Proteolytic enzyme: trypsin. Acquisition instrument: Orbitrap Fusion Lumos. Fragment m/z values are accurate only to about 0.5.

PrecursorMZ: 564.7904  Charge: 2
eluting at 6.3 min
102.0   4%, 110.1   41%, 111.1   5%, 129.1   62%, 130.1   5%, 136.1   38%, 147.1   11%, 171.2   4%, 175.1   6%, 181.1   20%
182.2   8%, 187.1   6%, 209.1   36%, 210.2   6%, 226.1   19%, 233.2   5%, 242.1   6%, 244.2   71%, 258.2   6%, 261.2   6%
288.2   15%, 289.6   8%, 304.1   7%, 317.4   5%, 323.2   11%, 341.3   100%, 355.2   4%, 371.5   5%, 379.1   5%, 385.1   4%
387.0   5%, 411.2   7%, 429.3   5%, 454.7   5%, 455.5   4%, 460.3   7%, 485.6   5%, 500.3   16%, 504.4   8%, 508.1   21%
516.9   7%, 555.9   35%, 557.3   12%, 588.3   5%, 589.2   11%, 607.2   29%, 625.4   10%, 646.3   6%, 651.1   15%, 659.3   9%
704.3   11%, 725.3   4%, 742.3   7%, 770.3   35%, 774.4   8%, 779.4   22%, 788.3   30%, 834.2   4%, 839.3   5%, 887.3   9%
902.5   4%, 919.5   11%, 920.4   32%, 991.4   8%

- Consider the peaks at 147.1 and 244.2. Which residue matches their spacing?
  Subtraction gives 97.1, which matches the residue mass of proline (P) (97.1).

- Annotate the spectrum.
  147.1 is y1, 244.2 is y2, 341.3 is y3, 504.4 is y4, 651.1 is y5, 779.4 is y6, 500.3 is y8^2, 187.1 is b2, 625.4 is b5, 788.3 is b6, 129.1 is y1-18, 226.1 is y2-18, 323.2 is y3-18, 460.3 is b4-18, 607.2 is b5-18, 770.3 is b6-18, 102.0 is a1, 555.9 is parent-18^2, 136.1 is immonium Y

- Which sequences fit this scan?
  EGYKFYPPK 99%

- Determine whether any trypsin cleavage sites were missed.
  The missed-cleavage count is 1, with no cut after K4.

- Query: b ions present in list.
  b2, b5 and b6.